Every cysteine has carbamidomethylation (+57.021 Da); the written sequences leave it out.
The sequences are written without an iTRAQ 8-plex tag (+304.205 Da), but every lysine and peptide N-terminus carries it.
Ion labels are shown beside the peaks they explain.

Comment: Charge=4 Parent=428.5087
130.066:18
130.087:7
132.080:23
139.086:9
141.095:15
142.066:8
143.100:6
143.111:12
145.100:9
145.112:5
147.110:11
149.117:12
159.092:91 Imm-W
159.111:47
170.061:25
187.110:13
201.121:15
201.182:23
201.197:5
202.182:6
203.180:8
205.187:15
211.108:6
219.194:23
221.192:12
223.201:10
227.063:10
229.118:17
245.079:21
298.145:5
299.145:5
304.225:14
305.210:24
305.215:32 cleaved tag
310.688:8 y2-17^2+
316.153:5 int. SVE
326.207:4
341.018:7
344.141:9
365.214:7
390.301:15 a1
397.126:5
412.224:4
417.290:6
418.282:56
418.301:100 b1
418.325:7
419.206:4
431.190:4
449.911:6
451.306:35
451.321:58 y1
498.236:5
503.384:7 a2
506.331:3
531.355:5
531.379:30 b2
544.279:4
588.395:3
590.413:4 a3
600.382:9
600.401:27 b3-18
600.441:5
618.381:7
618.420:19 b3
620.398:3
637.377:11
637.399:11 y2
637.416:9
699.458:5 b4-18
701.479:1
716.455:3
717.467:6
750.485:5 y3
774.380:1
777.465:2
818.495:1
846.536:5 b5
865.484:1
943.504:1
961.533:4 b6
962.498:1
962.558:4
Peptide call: LISVEDLWK
Confidence: very high
Precursor error: -7.0 ppm
Bond coverage: 7 of 8
Source protein: SAM domain-containing protein (STIM1, A0ABI7ZNF4)
Protein positions: 114-122
Taxon: Felis catus
Measured neutral mass: 1710.006 Da
Order not fixed by the main ion series: V4-E5

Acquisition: The sample was taken from Felis catus. Experimental condition: time: 7 days post-infection. Enzymatic digestion was performed using trypsin. The spectra were recorded on TripleTOF 5600.